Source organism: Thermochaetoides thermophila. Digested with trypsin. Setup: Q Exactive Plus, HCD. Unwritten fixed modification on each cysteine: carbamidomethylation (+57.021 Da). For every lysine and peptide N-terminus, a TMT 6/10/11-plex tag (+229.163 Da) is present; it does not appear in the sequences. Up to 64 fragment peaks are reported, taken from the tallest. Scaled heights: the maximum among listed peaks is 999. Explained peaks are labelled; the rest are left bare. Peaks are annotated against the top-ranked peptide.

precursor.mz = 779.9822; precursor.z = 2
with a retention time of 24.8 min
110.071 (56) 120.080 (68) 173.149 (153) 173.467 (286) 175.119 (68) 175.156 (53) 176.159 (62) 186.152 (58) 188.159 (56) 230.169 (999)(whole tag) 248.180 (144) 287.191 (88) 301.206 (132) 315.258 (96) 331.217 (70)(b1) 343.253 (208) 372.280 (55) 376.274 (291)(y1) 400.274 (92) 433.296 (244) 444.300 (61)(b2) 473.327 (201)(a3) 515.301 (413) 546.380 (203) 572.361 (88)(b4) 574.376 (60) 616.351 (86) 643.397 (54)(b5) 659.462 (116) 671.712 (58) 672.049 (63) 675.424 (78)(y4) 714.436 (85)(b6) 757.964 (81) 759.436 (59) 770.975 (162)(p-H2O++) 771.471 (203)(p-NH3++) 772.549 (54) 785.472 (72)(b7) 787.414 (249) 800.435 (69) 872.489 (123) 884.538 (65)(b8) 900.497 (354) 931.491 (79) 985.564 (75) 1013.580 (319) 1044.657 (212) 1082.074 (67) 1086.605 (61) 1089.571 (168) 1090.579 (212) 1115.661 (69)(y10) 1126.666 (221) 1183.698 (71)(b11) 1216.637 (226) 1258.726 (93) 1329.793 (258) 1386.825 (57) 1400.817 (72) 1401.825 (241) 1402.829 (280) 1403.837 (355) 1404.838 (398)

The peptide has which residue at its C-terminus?
Lysine, symbol K.

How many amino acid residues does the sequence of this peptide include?
It contains 12 residues.

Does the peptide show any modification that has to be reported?
No, there is none to report.

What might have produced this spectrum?
TIGAAAAVALDK
Match probability: 0.99

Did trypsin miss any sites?
None.

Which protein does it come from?
NAD(P)H-hydrate epimerase (CTHT_0010540, G0S0M4, Chaetomium thermophilum), residues 5 to 16.

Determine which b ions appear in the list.
b1, b2, b4, b5, b6, b7, b8 and b11.

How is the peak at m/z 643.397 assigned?
The signal at m/z 643.397 is annotated b5: the first 5 residues (TIGAA), charge 1+.